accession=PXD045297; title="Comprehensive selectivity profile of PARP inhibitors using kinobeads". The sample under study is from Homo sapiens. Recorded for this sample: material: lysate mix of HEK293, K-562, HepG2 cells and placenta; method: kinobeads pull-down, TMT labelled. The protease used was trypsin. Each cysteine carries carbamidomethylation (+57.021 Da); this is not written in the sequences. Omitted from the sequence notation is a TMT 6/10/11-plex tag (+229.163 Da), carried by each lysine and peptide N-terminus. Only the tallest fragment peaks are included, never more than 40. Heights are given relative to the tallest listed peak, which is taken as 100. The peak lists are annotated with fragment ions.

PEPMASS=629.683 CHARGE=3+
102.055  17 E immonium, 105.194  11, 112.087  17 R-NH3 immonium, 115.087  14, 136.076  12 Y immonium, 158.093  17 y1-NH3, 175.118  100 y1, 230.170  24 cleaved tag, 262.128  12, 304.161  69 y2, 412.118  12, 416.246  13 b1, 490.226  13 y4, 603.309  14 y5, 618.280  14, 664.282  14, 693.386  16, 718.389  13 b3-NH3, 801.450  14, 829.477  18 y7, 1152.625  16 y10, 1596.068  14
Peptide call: WYRPPELLLGEER
Certainty: confident, 99%
Modified residues: only the fixed ones
Calculated mass: 1886.0253 Da
Observed mass: 1886.027 Da
Order taken from the database: Y2-R3, P4-E6, G10-E11